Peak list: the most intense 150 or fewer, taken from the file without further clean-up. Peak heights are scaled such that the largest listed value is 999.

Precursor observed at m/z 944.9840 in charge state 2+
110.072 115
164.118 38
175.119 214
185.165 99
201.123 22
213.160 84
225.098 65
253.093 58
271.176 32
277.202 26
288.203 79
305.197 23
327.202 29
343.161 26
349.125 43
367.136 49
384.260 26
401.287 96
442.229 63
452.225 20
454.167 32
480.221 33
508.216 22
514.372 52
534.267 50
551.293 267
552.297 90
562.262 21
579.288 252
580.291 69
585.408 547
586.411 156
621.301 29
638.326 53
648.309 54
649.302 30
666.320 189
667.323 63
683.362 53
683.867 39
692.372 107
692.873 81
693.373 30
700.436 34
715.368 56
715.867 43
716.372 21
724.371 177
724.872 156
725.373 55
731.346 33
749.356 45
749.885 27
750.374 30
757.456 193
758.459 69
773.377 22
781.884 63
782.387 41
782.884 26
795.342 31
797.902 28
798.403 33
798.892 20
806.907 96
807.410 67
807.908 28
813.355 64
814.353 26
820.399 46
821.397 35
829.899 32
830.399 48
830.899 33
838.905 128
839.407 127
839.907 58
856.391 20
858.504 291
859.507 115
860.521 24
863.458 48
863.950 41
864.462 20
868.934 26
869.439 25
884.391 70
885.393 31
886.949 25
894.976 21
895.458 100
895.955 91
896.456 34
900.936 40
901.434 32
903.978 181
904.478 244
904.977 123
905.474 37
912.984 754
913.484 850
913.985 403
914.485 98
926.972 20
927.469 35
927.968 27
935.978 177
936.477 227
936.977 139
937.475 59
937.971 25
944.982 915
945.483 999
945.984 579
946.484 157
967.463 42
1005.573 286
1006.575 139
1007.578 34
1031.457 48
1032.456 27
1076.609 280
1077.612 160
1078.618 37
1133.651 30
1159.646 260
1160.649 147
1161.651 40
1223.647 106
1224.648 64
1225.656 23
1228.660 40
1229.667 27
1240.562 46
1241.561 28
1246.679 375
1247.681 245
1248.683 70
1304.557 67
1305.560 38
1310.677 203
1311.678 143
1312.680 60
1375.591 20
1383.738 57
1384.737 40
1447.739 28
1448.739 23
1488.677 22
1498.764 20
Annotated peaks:
110.072 → H immonium
175.119 → y1
185.165 → a2
213.160 → b2
225.098 → int. HS
253.093 → int. DH
271.176 → y2-NH3
288.203 → y2
327.202 → b3
343.161 → int. LND
367.136 → int. NDH
384.260 → y3-NH3
401.287 → y3
442.229 → b4
454.167 → int. NDHS
480.221 → int. LNDH
514.372 → y4
551.293 → a5
552.297 → a5+i
562.262 → b5-NH3
579.288 → b5
580.291 → b5+i
585.408 → y5
586.411 → y5+i
638.326 → a6
648.309 → b6-H2O
666.320 → b6
667.323 → b6+i
692.372 → y13-CH4SO^2
692.873 → y13-CH4SO^2+i
693.373 → y13-CH4SO^2+2i
700.436 → y6
715.368 → y13-H2O^2
715.867 → y13-H2O^2+i
716.372 → y13-H2O^2+2i
724.371 → y13^2
724.872 → y13^2+i
725.373 → y13^2+2i
749.356 → b7-CH4SO
749.885 → y14-CH4SO^2
757.456 → y7
758.459 → y7+i
773.377 → y14-NH3^2
781.884 → y14^2
782.387 → y14^2+i
782.884 → y14^2+2i
795.342 → b7-H2O
806.907 → y15-CH4SO^2
807.410 → y15-CH4SO^2+i
807.908 → y15-CH4SO^2+2i
813.355 → b7
814.353 → b7+i
820.399 → b8-CH4SO
821.397 → b8-CH4SO+i
829.899 → y15-H2O^2
830.399 → y15-NH3^2
830.899 → y15-NH3^2+i
838.905 → y15^2
839.407 → y15^2+i
839.907 → y15^2+2i
856.391 → a8
858.504 → y8
859.507 → y8+i
884.391 → b8
885.393 → b8+i
912.984 → parent-CH4SO^2
913.484 → parent-CH4SO^2+i
913.985 → parent-CH4SO^2+2i
914.485 → parent-CH4SO^2+3i
935.978 → parent-H2O^2
936.477 → parent-NH3^2
936.977 → parent-NH3^2+i
937.475 → parent-NH3^2+2i
937.971 → parent-NH3^2+3i
944.982 → parent^2
945.483 → parent^2+i
945.984 → parent^2+2i
946.484 → parent^2+3i
967.463 → b9-CH4SO
1005.573 → y9
1006.575 → y9+i
1007.578 → y9+2i
1031.457 → b9
1032.456 → b9+i
1076.609 → y10
1077.612 → y10+i
1078.618 → y10+2i
1159.646 → y11-CH4SO
1160.649 → y11-CH4SO+i
1161.651 → y11-CH4SO+2i
1223.647 → y11
1224.648 → y11+i
1225.656 → y11+2i
1240.562 → b12-CH4SO
1241.561 → b12-CH4SO+i
1246.679 → y12-CH4SO
1247.681 → y12-CH4SO+i
1248.683 → y12-CH4SO+2i
1304.557 → b12
1305.560 → b12+i
1310.677 → y12
1311.678 → y12+i
1312.680 → y12+2i
1375.591 → b13
1383.738 → y13-CH4SO
1384.737 → y13-CH4SO+i
1447.739 → y13
1448.739 → y13+i
1488.677 → b14
1498.764 → y14-CH4SO
Assignment: VLNDHSM[+15.9949]AFTGDALLIR
Match probability: 99%
Modifications: oxidation on M7
Elemental formula: C82H133N23O26S
Calculated mass: 1887.9513 Da
Precursor error: +1.1 ppm
Share of listed intensity explained: 88%
Protein match: Persulfide dioxygenase ETHE1, mitochondrial (ETHE1, O95571)
Species: Homo sapiens
Neutral mass: 1887.953 Da

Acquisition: The sample was taken from Homo sapiens. The spectra were recorded with HCD fragmentation.